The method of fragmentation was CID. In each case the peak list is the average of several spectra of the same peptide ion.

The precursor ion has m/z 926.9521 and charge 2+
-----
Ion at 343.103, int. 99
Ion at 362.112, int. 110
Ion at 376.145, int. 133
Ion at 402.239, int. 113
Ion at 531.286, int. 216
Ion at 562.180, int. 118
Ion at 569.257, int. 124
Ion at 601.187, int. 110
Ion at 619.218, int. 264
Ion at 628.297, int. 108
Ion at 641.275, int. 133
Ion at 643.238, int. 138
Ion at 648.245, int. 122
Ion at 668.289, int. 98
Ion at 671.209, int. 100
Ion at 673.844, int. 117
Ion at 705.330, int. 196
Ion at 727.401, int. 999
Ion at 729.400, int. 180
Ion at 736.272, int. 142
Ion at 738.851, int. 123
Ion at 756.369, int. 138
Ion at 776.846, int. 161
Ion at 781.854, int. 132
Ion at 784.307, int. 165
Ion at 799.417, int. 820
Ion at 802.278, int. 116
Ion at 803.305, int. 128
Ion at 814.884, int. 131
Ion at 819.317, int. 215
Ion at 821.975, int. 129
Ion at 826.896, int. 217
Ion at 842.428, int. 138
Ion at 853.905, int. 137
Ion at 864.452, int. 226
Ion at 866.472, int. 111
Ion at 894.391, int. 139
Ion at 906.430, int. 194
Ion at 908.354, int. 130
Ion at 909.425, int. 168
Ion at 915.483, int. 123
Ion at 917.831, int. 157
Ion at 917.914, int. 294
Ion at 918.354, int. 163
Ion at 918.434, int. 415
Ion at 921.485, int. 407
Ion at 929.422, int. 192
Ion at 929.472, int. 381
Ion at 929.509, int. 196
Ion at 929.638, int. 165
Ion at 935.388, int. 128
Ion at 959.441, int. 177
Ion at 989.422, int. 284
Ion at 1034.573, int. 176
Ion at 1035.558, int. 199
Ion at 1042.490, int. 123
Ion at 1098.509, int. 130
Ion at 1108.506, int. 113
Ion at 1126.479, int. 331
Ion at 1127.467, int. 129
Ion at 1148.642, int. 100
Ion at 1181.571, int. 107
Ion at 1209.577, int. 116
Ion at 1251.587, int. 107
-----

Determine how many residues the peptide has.
A total of 17 residues.

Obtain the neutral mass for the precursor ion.
Result 1851.890 Da; calc: (m/z − 1.00728) × 2.

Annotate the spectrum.
b3-H2O 343.103 | internal C(+57.02)NS 362.112 | y3 402.239 | y4 531.286 | b5 562.180 | b6-H2O 601.187 | b6 619.218 | y6 727.401 | b8-NH3 802.278 | b8 819.317 | y15++ 826.896 | y16-NH3++ 853.905 | y7 864.452 | parent-H2O++ 917.914 | parent-NH3++ 918.434 | y8 921.485 | b10 989.422 | y9 1034.573 | b11 1126.479 | b11 iso1 1127.467

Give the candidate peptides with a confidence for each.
{"EAC(+57.02)NSGSLIGHPVENLR": 0.99}